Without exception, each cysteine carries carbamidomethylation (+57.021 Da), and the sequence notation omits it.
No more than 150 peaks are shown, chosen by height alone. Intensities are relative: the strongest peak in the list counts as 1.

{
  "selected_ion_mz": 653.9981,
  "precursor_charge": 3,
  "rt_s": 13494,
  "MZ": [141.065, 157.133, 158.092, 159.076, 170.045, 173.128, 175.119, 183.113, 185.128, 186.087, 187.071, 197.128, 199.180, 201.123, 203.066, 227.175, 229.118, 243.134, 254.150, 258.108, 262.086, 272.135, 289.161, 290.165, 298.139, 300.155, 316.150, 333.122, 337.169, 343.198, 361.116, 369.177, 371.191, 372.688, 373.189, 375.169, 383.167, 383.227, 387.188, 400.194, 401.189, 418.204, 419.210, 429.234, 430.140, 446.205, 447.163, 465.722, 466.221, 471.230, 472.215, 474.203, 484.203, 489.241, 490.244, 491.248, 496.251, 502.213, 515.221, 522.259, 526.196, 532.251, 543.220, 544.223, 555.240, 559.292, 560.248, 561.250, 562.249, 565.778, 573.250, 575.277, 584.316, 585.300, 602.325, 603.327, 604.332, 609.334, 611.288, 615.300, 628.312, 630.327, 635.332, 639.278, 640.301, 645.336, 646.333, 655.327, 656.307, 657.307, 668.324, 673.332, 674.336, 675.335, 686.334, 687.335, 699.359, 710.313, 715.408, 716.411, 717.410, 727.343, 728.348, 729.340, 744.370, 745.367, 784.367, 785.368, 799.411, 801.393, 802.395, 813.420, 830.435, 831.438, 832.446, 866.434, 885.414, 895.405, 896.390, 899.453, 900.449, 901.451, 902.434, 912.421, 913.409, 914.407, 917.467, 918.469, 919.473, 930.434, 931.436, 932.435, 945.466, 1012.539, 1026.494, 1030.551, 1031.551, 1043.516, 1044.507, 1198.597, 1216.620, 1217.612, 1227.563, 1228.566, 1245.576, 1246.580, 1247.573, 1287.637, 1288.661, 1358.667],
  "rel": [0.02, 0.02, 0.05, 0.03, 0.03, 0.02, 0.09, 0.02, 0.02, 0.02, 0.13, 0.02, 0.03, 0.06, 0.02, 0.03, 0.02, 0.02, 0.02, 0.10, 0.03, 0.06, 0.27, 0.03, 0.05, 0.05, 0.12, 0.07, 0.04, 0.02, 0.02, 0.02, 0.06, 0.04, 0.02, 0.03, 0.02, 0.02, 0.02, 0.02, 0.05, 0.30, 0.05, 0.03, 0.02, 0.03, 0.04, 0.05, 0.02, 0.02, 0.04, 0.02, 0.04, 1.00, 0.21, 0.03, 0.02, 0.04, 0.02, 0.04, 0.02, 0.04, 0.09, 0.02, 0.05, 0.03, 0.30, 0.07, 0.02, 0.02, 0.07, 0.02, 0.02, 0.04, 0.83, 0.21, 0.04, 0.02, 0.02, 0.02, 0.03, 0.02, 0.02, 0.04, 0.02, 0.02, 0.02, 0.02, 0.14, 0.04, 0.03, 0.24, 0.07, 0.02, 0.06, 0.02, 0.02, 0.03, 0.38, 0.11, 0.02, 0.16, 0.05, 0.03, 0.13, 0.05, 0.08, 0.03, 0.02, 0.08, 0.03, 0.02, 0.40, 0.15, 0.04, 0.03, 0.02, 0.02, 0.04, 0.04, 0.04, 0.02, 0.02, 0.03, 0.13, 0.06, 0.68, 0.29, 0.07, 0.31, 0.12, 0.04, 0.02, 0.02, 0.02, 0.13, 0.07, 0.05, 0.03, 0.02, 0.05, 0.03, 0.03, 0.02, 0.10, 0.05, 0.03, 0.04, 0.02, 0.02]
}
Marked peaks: internal LA-28 = 157.133; a2 = 158.092; internal GE-28 = 159.076; internal LS-28 = 173.128; y1 = 175.119; internal LS-18 = 183.113; internal LA = 185.128; b2 = 186.087; internal GE = 187.071; internal LL-28 = 199.180; internal LS = 201.123; internal SD = 203.066; internal LL = 227.175; internal DL = 229.118; internal EL = 243.134; internal AGE = 258.108; internal M(ox)N = 262.086; y2-17 = 272.135; y2 = 289.161; y2 iso1 = 290.165; internal LSD-18 = 298.139; internal GEL = 300.155; internal LSD = 316.150; b3 = 333.122; internal LAGE = 371.191; internal M(ox)NL = 375.169; b4-64 = 383.167; internal GELS = 387.188; y3-18 = 400.194; y3 = 418.204; y3 iso1 = 419.210; internal LSDL = 429.234; b4-17 = 430.140; internal AM(ox)NL = 446.205; b4 = 447.163; y4-18 = 471.230; y4-17 = 472.215; y4 = 489.241; y4 iso1 = 490.244; y4 iso2 = 491.248; b5-64 = 496.251; a5 = 532.251; b5-17 = 543.220; b5-17 iso1 = 544.223; b5 = 560.248; b5 iso1 = 561.250; b5 iso2 = 562.249; y5-18 = 584.316; y5-17 = 585.300; y5 = 602.325; y5 iso1 = 603.327; y5 iso2 = 604.332; b6-64 = 609.334; a6 = 645.336; b6-17 = 656.307; b6-17 iso1 = 657.307; b6 = 673.332; b6 iso1 = 674.336; b6 iso2 = 675.335; y6 = 715.408; y6 iso1 = 716.411; y6 iso2 = 717.410; b7-17 = 727.343; b7-17 iso1 = 728.348; b7 = 744.370; b7 iso1 = 745.367; b8-17 = 784.367; b8-17 iso1 = 785.368; b8 = 801.393; b8 iso1 = 802.395; y7 = 830.435; y7 iso1 = 831.438; y7 iso2 = 832.446; b9-64 = 866.434; y8-18 = 899.453; y8-18 iso1 = 900.449; y8-18 iso2 = 901.451; a9 = 902.434; b9-18 = 912.421; b9-17 = 913.409; b9-17 iso1 = 914.407; y8 = 917.467; y8 iso1 = 918.469; y8 iso2 = 919.473; b9 = 930.434; b9 iso1 = 931.436; b9 iso2 = 932.435; y9-18 = 1012.539; b10-17 = 1026.494; y9 = 1030.551; y9 iso1 = 1031.551; b10 = 1043.516; y11-18 = 1198.597; y11 = 1216.620; b12-18 = 1227.563; b12-18 iso1 = 1228.566; b12 = 1245.576; b12 iso1 = 1246.580; b13 = 1358.667
ID: NAM(ox)NLLAGELSDLLAENR (confidence 99%)
Chemical formula: C81H138N24O30S
Mass error: -0.3 ppm
Stretches of unproven order: N1-A2

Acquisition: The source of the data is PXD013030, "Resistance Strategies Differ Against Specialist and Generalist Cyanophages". Digestion enzyme: trypsin. Note that the data were acquired on Q Exactive with HCD fragmentation.